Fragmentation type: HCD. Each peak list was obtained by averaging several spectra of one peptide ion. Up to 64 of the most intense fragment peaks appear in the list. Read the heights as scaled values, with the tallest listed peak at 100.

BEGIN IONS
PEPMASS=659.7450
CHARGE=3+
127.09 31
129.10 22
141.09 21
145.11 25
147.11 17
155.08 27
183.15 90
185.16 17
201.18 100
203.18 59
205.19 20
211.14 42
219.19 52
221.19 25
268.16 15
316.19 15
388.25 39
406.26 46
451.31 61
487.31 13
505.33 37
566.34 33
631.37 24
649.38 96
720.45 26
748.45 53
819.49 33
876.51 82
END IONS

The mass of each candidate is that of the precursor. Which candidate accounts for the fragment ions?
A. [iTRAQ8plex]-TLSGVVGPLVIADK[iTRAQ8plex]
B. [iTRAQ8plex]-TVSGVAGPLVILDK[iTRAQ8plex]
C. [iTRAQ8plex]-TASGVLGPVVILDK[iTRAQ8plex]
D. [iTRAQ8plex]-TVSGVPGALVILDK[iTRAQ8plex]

Select B ([iTRAQ8plex]-TVSGVAGPLVILDK[iTRAQ8plex]).

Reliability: 0.99
Fragment assignments: b4 = 649.38, PL-CO internal = 183.15, b7 = 876.51, y1 = 451.31, b5 = 748.45, b1 = 406.26, PL internal = 211.14, y4-NH3²⁺ = 388.25, b2 = 505.33, b6 = 819.49, y2 = 566.34, GP-CO internal = 127.09, GP internal = 155.08, a5 = 720.45, b4-H2O = 631.37, GPL internal = 268.16, b2-H2O = 487.31